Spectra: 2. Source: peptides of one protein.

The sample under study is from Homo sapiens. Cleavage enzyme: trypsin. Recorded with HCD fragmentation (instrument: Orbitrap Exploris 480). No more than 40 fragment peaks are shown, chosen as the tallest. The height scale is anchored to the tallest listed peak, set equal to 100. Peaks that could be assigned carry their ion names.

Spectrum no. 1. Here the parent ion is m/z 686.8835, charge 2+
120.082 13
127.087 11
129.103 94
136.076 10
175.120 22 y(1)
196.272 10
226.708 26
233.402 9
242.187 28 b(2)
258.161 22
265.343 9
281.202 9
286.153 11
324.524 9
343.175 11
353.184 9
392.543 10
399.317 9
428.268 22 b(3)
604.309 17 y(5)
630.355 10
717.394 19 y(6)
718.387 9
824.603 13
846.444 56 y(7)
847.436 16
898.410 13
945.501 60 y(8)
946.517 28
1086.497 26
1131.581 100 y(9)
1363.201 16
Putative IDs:
- LKWVEISNEVR	99%

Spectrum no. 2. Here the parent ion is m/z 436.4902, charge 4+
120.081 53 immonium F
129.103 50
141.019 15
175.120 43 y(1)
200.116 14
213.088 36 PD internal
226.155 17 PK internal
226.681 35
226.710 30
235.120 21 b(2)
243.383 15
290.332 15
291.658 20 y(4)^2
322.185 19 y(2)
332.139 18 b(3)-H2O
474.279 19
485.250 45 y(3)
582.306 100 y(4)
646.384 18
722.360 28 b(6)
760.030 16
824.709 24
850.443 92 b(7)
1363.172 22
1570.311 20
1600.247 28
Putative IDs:
- HPDFPKKPLTPYFR	99%

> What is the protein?
Nucleolar transcription factor 1 (UBTF, P17480).

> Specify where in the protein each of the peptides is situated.
LKWVEISNEVR (70-80), HPDFPKKPLTPYFR (108-121).

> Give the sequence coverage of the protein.
Residue count: 25 covered of 764 total (3%).